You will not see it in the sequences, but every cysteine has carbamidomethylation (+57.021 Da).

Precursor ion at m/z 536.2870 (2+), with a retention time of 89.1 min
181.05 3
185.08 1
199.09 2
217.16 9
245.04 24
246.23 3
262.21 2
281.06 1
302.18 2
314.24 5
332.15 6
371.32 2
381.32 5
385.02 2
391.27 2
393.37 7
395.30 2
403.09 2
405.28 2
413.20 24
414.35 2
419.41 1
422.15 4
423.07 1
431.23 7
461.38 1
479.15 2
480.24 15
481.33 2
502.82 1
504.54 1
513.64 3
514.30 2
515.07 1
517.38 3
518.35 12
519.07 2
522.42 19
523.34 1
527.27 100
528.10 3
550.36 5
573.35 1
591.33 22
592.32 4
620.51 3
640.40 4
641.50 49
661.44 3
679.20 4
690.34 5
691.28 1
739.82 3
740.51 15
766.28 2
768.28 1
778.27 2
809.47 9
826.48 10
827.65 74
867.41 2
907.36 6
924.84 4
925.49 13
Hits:
#1 DESVLEFVK[+6.0201] (very high)
Modified residues: a heavy SILAC label on K9
Chemical formula: C42[13C]6H76N10O17
Matched intensity: 62%
Protein match: Prolyl 3,4-dihydroxylase TPA1 (TPA1, P40032)
Position in protein: 605-613
Species: Saccharomyces cerevisiae
Interpreted peaks:
181.05 3 unknown
185.08 1 unknown
199.09 2 unknown
217.16 9 a2+
245.04 24 b2+
246.23 3 unknown
262.21 2 unknown
281.06 1 unknown
302.18 2 unknown
314.24 5 b3-H2O+
332.15 6 b3+
371.32 2 unknown
381.32 5 y3-H2O+
385.02 2 unknown
391.27 2 unknown
393.37 7 unknown
395.30 2 unknown
403.09 2 unknown
405.28 2 unknown
413.20 24 b4-H2O+
414.35 2 b4-H2O+ isotope
419.41 1 unknown
422.15 4 unknown
423.07 1 unknown
431.23 7 b4+
461.38 1 unknown
479.15 2 unknown
480.24 15 unknown
481.33 2 unknown
502.82 1 unknown
504.54 1 unknown
513.64 3 unknown
514.30 2 unknown
515.07 1 unknown
517.38 3 unknown
518.35 12 unknown
519.07 2 unknown
522.42 19 unknown
523.34 1 unknown
527.27 100 p-H2O++
528.10 3 unknown
550.36 5 unknown
573.35 1 unknown
591.33 22 unknown
592.32 4 unknown
620.51 3 unknown
640.40 4 unknown
641.50 49 y5+
661.44 3 unknown
679.20 4 unknown
690.34 5 unknown
691.28 1 unknown
739.82 3 unknown
740.51 15 y6+
766.28 2 unknown
768.28 1 unknown
778.27 2 unknown
809.47 9 y7-H2O+
826.48 10 unknown
827.65 74 y7+
867.41 2 unknown
907.36 6 unknown
924.84 4 unknown
925.49 13 unknown

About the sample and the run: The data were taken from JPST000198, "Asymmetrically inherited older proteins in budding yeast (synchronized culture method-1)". Species sampled: Saccharomyces cerevisiae. Recorded for this sample: material: daughter cells; treatment: alpha-factor synchronization; time: one cell cycle after G1 release; fraction: fraction 1. Digestion enzyme: trypsin. Instrument: LTQ Orbitrap. Low-resolution MS/MS; allow 0.5 m/z on fragment masses.